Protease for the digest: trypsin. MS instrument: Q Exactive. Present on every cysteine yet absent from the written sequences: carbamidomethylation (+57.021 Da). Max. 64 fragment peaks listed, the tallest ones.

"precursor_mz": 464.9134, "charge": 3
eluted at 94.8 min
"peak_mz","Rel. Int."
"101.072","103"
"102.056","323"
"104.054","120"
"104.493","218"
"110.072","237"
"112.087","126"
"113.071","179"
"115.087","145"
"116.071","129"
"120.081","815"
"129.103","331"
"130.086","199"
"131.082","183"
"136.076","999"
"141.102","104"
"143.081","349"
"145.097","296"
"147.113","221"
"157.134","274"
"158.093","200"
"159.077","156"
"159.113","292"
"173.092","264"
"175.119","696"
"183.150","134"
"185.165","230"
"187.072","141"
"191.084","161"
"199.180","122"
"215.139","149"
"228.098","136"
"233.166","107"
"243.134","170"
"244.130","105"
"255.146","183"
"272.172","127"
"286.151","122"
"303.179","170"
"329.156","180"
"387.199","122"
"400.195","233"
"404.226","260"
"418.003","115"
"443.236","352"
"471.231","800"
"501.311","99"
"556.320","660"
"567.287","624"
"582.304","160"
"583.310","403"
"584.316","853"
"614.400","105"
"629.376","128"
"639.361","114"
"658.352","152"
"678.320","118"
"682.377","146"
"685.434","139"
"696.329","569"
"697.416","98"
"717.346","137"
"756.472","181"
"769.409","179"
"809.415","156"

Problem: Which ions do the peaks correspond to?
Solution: 136.076 [imm(Y)], 584.316 [b6], 471.231 [b5], 175.119 [y1], 556.320 [a6], 567.287 [y4], 696.329 [y5], 443.236 [a5], 102.056 [imm(E)], 404.226 [y3], 400.195 [b4], 158.093 [y1-NH3], 329.156 [b3], 303.179 [y2], 809.415 [y6], 112.087 [imm(R-NH3)], 286.151 [y2-NH3], 387.199 [y3-NH3], 678.320 [y5-H2O], 101.072 [imm(Q)]

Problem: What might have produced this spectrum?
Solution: RGDAALLEYTQR (prob. 0.99)

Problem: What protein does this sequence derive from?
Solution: Histidinol dehydrogenase (hisD, Q7WDY4), residues 52 to 63.

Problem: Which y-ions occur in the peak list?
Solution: y1, y2, y3, y4, y5 and y6.

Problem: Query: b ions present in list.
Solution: b3, b4, b5 and b6.